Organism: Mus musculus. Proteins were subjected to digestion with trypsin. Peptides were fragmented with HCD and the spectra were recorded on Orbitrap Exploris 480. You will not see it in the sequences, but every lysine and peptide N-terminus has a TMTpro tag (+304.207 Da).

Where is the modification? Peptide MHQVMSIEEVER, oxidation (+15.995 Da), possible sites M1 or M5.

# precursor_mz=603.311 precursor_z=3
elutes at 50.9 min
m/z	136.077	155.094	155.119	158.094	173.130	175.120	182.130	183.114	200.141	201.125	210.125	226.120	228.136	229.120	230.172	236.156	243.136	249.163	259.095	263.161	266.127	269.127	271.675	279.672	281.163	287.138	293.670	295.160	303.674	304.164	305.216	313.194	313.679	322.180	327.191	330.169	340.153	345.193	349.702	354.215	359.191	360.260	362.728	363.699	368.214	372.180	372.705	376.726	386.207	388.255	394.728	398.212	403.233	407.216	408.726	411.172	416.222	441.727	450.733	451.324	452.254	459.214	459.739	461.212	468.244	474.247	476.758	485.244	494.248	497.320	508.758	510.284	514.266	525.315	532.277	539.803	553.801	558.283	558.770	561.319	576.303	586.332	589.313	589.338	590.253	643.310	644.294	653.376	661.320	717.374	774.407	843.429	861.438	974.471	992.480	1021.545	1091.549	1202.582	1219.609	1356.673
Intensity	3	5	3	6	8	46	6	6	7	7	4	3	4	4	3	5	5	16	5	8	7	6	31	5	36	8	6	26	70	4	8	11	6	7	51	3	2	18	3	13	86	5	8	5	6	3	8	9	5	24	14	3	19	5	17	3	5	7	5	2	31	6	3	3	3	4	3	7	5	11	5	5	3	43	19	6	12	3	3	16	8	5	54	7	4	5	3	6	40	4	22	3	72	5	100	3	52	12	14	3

M(+15.99)HQVMSIEEVER, with M1 as the site. What is seen for b3^2+ at 359.191, b2 at 589.313 and y8 at 992.480 fits M1 and does not fit M5.

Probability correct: 0.99
Annotated peaks:
* 175.120 = y1
* 304.164 = y2
* 403.233 = y3
* 532.277 = y4
* 661.320 = y5
* 774.407 = y6
* 861.438 = y7
* 992.480 = y8
* 1091.549 = y9
* 1219.609 = y10
* 1356.673 = y11
* 452.254 = b1
* 589.313 = b2
* 295.160 = b2^2+
* 717.374 = b3
* 359.191 = b3^2+
* 408.726 = b4^2+
* 474.247 = b5^2+
* 158.094 = y1-NH3
* 287.138 = y2-NH3
* 386.207 = y3-NH3
* 514.266 = y4-H2O
* 643.310 = y5-H2O
* 644.294 = y5-NH3
* 843.429 = y7-H2O
* 974.471 = y8-H2O
* 1202.582 = y10-NH3
* 525.315 = b2-CH4SO
* 653.376 = b3-CH4SO
* 508.758 = b6-H2O^2+
* 561.319 = a2
* 173.130 = SI-CO internal
* 183.114 = SI-H2O internal
* 200.141 = QV-CO internal
* 201.125 = SI internal
* 228.136 = QV internal
* 229.120 = EV internal
* 243.136 = IE internal
* 259.095 = EE internal
* 266.127 = HQ internal
* 330.169 = SIE internal
* 372.180 = IEE internal
* 459.214 = SIEE internal
* 461.212 = MSIE internal
* 305.216 = intact tag